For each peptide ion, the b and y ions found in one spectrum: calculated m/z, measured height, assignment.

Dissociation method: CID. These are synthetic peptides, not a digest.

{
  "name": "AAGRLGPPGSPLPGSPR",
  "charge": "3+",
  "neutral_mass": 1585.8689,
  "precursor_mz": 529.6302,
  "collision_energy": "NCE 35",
  "peakList": [[175.119, 4, "y1"], [180.106, 1, "y3²⁺"], [200.103, 2, "b3"], [235.148, 2, "b5²⁺"], [257.143, 328, "y5²⁺"], [263.658, 2, "b6²⁺"], [272.172, 13, "y2"], [312.185, 49, "b7²⁺"], [313.685, 12, "y6²⁺"], [356.204, 36, "b4"], [359.204, 23, "y3"], [360.711, 36, "b8²⁺"], [362.211, 266, "y7²⁺"], [389.222, 30, "b9²⁺"], [405.727, 47, "y8²⁺"], [416.225, 74, "y4"], [432.738, 417, "b10²⁺"], [434.238, 4, "y9²⁺"], [469.288, 34, "b5"], [481.264, 141, "b11²⁺"], [482.764, 27, "y10²⁺"], [513.278, 999, "y5"], [526.310, 16, "b6"], [531.291, 3, "y11²⁺"], [537.806, 312, "b12²⁺"], [559.801, 28, "y12²⁺"], [586.333, 26, "b13²⁺"], [614.844, 53, "b14²⁺"], [616.343, 19, "y13²⁺"], [623.362, 17, "b7"], [626.362, 72, "y6"], [658.359, 9, "b15²⁺"], [694.394, 3, "y14²⁺"], [720.415, 8, "b8"], [722.905, 75, "y15²⁺"], [723.415, 346, "y7"], [758.423, 7, "y16²⁺"], [777.437, 37, "b9"], [810.447, 18, "y8"], [864.469, 256, "b10"], [867.468, 22, "y9"], [961.521, 3, "b11"], [964.521, 17, "y10"], [1074.605, 70, "b12"]]
}

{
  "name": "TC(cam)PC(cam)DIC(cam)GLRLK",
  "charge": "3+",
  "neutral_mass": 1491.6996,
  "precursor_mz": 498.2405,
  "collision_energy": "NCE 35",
  "peakList": [[147.113, 1, "y1"], [260.197, 1, "y2"], [262.086, 99, "b2"], [293.705, 1, "y5²⁺"], [373.721, 4, "y6²⁺"], [416.298, 1, "y3"], [430.263, 30, "y7²⁺"], [487.776, 1, "y8²⁺"], [519.169, 1, "b4"], [529.382, 1, "y4"], [567.792, 4, "y9²⁺"], [586.404, 3, "y5"], [616.318, 999, "y10²⁺"], [634.196, 11, "b5"], [673.804, 1, "b11²⁺"], [696.333, 6, "y11²⁺"], [746.434, 2, "y6"], [747.280, 2, "b6"], [859.518, 2, "y7"], [964.332, 1, "b8"], [974.545, 1, "y8"], [1077.416, 1, "b9"]]
}

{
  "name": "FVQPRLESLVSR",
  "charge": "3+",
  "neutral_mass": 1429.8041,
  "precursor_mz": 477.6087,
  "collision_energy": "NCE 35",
  "peakList": [[175.119, 9, "y1"], [181.113, 7, "y3²⁺"], [237.655, 6, "y4²⁺"], [247.144, 168, "b2"], [262.151, 19, "y2"], [281.171, 9, "y5²⁺"], [314.682, 5, "b5²⁺"], [361.219, 55, "y3"], [375.203, 123, "b3"], [402.235, 5, "y7²⁺"], [435.745, 43, "b7²⁺"], [472.255, 103, "b4"], [474.303, 1, "y4"], [479.261, 2, "b8²⁺"], [480.285, 1, "y8²⁺"], [528.812, 807, "y9²⁺"], [535.803, 19, "b9²⁺"], [561.336, 42, "y5"], [585.338, 57, "b10²⁺"], [592.841, 999, "y10²⁺"], [628.357, 10, "b5"], [628.854, 10, "b11²⁺"], [642.375, 98, "y11²⁺"], [690.378, 8, "y6"], [741.441, 8, "b6"], [803.462, 2, "y7"], [870.483, 3, "b7"], [957.515, 2, "b8"], [1070.599, 1, "b9"]]
}